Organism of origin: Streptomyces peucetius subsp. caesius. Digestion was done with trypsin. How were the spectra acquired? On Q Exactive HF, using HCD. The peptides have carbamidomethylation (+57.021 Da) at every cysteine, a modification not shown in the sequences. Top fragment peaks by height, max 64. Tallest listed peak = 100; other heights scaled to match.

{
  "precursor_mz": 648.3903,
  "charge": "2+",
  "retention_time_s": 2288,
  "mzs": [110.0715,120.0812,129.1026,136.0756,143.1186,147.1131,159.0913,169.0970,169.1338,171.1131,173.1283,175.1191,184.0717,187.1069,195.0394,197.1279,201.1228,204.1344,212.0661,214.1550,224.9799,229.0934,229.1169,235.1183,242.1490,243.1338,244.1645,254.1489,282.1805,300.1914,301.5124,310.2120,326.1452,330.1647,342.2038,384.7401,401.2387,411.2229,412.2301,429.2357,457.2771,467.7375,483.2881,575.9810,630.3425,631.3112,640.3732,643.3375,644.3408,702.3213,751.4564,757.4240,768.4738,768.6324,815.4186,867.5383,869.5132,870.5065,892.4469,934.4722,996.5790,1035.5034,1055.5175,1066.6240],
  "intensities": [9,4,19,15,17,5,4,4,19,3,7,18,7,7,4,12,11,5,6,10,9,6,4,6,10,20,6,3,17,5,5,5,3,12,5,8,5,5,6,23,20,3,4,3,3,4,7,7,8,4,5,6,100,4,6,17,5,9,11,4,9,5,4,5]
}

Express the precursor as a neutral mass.
First m/z − 1.00728, then × 2: 1294.766 Da.

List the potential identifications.
VSLEVPASRLPK
Chance of being right: 99%

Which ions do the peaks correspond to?
129.1026 (y1-H2O), 147.1131 (y1), 169.0970 (b2-H2O), 187.1069 (b2), 244.1645 (y2), 282.1805 (b3-H2O), 300.1914 (b3), 330.1647 (internal SLE), 342.2038 (internal LEV), 384.7401 (y7++), 401.2387 (a4), 411.2229 (b4-H2O), 412.2301 (internal PASR), 429.2357 (b4), 751.4564 (y7-NH3), 768.4738 (y7), 867.5383 (y8), 996.5790 (y9)
Likely interfering peptide: NNPVLIGEPGVGK (2+), giving 204.1344 (y2), 229.0934 (b2), 326.1452 (b3), 457.2771 (y5), 643.3375 (y7), 869.5132 (y9)